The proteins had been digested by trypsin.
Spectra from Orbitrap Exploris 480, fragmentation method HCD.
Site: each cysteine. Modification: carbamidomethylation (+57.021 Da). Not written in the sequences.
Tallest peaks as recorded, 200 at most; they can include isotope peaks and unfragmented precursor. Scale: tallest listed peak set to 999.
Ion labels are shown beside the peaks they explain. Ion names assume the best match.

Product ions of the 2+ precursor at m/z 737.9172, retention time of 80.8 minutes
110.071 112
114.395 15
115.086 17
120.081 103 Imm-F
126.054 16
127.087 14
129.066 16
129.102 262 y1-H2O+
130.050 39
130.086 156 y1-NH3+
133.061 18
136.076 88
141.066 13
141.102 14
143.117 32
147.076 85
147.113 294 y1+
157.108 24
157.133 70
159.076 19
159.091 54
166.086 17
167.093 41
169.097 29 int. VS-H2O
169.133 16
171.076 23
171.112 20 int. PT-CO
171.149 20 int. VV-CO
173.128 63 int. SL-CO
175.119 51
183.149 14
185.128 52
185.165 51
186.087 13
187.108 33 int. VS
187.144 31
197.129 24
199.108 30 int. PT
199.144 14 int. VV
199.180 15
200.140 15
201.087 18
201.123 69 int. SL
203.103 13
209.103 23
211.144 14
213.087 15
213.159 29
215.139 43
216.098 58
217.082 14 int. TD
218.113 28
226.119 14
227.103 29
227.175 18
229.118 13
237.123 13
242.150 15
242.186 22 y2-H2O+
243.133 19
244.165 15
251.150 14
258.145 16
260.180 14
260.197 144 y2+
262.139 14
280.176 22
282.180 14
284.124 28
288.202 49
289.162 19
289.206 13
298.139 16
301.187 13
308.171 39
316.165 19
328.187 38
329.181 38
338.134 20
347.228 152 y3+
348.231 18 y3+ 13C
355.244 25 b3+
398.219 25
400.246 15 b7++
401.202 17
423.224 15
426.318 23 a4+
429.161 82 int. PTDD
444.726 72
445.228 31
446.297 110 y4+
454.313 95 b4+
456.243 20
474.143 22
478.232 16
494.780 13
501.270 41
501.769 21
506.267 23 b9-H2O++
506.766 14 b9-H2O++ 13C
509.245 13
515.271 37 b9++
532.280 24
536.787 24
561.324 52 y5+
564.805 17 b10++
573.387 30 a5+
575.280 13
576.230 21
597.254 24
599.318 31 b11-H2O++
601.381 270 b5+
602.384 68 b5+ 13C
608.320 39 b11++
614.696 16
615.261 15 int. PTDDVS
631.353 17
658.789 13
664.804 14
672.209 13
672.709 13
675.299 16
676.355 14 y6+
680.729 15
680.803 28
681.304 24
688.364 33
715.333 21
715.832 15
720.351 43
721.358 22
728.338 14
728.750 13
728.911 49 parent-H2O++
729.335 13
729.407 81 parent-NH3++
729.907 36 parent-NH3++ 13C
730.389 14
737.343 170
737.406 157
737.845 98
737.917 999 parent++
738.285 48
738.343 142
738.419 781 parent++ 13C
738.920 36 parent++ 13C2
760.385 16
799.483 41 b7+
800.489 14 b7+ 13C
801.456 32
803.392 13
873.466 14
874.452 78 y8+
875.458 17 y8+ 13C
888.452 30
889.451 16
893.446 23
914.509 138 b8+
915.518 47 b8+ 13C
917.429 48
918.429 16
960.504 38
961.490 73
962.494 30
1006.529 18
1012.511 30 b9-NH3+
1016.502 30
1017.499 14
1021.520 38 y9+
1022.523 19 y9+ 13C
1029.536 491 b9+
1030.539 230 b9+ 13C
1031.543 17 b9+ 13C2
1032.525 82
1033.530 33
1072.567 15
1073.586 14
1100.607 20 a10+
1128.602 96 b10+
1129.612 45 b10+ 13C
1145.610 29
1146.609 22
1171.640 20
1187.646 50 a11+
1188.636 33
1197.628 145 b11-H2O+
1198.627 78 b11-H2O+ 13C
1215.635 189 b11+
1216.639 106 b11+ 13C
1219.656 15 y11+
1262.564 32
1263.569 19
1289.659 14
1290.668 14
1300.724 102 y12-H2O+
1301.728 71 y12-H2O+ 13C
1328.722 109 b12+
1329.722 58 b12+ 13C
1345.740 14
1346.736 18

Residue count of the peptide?
It contains 13 residues.

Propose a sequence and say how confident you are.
{"RVVVFPTDDVSLK": "99%"}

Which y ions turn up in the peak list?
y1, y2, y3, y4, y5, y6, y8, y9 and y11.

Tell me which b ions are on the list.
b3, b4, b5, b7, b8, b9, b10, b11 and b12.

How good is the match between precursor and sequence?
Referenced to the computed m/z of 737.9168, the error is +0.5 ppm.

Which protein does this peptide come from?
Neural cell adhesion molecule L1 (L1CAM, A0A3Q1MLS9), residues 182 to 194.